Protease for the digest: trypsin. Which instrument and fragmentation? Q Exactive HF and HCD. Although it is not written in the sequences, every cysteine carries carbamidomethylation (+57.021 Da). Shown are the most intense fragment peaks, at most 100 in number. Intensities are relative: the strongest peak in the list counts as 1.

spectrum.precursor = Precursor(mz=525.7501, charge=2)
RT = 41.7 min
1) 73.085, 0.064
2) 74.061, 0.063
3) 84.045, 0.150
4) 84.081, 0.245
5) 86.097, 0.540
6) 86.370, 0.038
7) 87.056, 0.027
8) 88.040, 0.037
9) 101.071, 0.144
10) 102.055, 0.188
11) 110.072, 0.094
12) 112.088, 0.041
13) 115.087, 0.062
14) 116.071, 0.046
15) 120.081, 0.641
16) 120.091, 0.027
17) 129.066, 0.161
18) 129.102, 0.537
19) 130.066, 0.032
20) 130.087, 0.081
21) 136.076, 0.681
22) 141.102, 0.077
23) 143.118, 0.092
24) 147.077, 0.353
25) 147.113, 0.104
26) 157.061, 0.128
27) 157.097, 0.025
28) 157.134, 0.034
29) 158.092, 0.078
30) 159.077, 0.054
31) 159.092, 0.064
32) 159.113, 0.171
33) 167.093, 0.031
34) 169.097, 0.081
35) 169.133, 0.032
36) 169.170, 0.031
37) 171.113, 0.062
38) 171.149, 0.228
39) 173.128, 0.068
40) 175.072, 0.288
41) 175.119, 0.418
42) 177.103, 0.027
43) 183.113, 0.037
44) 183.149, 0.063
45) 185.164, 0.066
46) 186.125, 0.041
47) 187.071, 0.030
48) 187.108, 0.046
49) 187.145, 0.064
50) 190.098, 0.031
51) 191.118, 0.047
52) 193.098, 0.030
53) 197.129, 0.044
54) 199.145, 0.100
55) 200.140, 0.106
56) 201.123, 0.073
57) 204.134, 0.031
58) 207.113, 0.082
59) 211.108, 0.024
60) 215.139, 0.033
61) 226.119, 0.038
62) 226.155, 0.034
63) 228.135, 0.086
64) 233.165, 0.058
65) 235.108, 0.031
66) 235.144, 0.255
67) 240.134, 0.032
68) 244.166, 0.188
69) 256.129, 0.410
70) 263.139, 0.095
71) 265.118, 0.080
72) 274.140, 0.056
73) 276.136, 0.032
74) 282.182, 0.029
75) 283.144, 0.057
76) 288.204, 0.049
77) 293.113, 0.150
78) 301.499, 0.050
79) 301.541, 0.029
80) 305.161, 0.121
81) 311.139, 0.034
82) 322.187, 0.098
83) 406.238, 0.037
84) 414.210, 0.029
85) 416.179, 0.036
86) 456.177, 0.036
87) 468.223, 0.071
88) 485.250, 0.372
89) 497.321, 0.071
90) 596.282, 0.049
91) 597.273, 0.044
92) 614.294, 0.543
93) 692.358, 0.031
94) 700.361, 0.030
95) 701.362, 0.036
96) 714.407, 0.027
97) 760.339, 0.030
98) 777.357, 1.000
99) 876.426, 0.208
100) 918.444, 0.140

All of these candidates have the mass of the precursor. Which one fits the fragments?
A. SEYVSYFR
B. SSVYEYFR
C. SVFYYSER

(B)
Counting the matched b and y ions gives 3 for A, 8 for B and 2 for C.

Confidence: confident
Ions assigned: 84.05 is immonium E-H2O; 102.06 is immonium E; 112.09 is immonium R-NH3; 120.08 is immonium F; 136.08 is immonium Y; 147.08 is a2; 157.06 is b2-H2O; 158.09 is y1-NH3; 159.11 is int SV-CO; 169.10 is int SV-H2O; 175.07 is b2; 175.12 is y1; 187.11 is int SV; 235.14 is int VY-CO; 256.13 is b3-H2O; 263.14 is int VY; 265.12 is int YE-CO; 274.14 is b3; 283.14 is int YF-CO; 293.11 is int YE; 305.16 is y2-NH3; 311.14 is int YF; 322.19 is y2; 456.18 is int YEY; 468.22 is y3-NH3; 485.25 is y3; 596.28 is y4-H2O; 614.29 is y4; 777.36 is y5; 876.43 is y6